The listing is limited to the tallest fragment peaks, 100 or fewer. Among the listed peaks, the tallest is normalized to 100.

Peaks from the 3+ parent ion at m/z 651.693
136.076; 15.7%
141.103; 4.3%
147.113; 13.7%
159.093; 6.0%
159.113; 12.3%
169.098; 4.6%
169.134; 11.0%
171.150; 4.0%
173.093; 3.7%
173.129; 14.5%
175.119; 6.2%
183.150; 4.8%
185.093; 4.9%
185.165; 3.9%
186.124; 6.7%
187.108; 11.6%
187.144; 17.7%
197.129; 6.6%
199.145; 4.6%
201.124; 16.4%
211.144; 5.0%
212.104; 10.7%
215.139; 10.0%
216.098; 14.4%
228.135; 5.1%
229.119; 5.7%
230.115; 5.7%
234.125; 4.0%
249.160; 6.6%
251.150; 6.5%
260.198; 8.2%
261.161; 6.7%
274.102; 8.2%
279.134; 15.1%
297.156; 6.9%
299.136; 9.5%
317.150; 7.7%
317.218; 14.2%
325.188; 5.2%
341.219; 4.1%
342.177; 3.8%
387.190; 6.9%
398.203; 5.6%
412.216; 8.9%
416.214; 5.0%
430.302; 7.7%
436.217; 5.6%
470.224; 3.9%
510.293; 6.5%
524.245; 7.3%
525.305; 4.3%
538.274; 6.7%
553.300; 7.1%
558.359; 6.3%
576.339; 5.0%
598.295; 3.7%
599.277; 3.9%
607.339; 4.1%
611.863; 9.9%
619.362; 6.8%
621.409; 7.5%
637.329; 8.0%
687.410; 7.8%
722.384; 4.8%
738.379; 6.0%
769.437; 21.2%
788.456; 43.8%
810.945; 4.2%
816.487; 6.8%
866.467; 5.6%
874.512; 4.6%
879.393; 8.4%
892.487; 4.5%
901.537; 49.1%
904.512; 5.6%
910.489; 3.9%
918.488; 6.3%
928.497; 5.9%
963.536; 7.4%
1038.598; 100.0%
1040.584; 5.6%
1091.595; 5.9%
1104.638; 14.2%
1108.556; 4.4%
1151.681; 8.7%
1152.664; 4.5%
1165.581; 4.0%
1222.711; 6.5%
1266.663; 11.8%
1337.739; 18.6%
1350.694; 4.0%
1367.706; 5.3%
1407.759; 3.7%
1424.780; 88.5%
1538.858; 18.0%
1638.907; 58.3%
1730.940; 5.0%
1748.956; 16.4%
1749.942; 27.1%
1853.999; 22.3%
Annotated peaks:
147.113,y1 +K
260.198,y2 +L
317.218,y3 +G
159.113,y3++
430.302,y4 +L
558.359,y5 +Q
687.410,y6 +E
788.456,y7 +T
901.537,y8 +L
1038.598,y9 +H
1151.681,y10 +I
576.339,y10++
1222.711,y11 +A
611.863,y11++
1337.739,y12 +D
1424.780,y13 +S
769.437,y14++ +I
1638.907,y15 +T
1853.999,y17 +SQ
187.108,b2 +VS
416.214,b4 +QT
1266.663,b12
1407.759,y13-NH3
810.945,y15-H2O++
1748.956,y16-H2O
1749.942,y16-NH3
918.488,y17-H2O++
169.098,b2-H2O
297.156,b3-H2O
398.203,b4-H2O
173.129,IS-CO internal
187.144,TI-CO internal
197.129,TI-H2O internal
201.124,IS internal
212.104,QT-H2O internal
215.139,TI internal
216.098,SQ internal
230.115,QT internal
251.150,IH internal
274.102,SDA internal
387.190,ISDA internal
Match: VSQTISDAIHLTEQLGLK (0.99)
Modifications: none
Formula: C85H145N23O29
Theoretical neutral mass: 1952.0579 Da
Backbone bonds with an ion: 17 of 17
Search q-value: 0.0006
Protein match: Heterokaryon incompatibility domain-containing protein (SMACR_08522, A0A8S8ZHQ2)
Residues: 360-377
Protein's organism: Sordaria macrospora

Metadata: The sample originates from Sordaria macrospora. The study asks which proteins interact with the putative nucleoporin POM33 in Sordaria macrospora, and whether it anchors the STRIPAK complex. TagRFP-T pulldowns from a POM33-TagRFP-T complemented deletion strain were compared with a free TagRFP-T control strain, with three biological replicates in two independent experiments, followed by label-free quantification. Conditions of this sample: material: mycelium; medium: biomalt maize medium (BMM), liquid; time: 3 days growth; extract: anti-TagRFP-T pulldown, in-gel tryptic digest. Protease used: trypsin. The peptides were measured on Q Exactive HF. The peak lists were processed by MaxQuant, which moves fragments of known charge to their 1+ m/z.